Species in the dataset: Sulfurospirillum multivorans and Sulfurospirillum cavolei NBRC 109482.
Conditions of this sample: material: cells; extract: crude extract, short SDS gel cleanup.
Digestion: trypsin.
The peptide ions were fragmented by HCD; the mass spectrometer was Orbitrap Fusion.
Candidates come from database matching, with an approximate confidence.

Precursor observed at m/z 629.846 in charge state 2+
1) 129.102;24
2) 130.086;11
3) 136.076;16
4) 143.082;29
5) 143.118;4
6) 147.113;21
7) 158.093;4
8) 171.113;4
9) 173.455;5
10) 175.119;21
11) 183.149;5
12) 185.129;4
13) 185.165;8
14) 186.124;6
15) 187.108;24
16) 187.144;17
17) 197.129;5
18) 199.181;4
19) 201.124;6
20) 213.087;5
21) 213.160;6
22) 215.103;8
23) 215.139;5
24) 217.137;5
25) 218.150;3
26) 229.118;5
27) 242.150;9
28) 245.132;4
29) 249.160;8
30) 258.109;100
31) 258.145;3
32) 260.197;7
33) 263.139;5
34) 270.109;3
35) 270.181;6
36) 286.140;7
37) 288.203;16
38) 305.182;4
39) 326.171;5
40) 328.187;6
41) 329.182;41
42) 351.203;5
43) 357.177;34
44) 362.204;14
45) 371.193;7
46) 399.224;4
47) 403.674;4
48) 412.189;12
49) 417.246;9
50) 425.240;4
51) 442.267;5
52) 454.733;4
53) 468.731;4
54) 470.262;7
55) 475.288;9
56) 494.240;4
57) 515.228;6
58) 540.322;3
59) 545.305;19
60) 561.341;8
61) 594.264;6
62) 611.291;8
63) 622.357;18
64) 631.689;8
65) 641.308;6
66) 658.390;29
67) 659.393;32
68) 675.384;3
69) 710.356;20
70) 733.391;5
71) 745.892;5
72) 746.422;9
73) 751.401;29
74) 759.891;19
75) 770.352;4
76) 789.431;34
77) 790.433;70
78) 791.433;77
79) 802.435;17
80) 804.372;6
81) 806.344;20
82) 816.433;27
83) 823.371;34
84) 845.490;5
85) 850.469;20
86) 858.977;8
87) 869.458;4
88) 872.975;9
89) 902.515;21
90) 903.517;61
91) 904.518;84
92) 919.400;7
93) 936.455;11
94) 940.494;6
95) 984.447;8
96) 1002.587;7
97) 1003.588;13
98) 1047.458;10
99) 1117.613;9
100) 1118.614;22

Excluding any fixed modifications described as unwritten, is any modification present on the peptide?
None to report.

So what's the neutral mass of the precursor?
That works out to 1257.677 Da: (m/z − 1.00728) × 2.

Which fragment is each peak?
y1 at 175.119, y2 at 288.203, y3 at 417.246, y4 at 545.305, y5 at 658.390, y6 at 789.431, y7 at 902.515, b2 at 143.082, b3 at 258.109, b4 at 357.177, b5 at 470.262, y1-17 at 158.093, a4 at 329.182, a5 at 442.267, ADV internal at 286.140, DVI internal at 328.187, LQE internal at 371.193, ADVI internal at 399.224

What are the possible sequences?
AADVIMLQELR (secure)

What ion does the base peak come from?
The peak at m/z 258.109 is b3: the first 3 residues (AAD), charge 1+.

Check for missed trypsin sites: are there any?
Zero missed sites.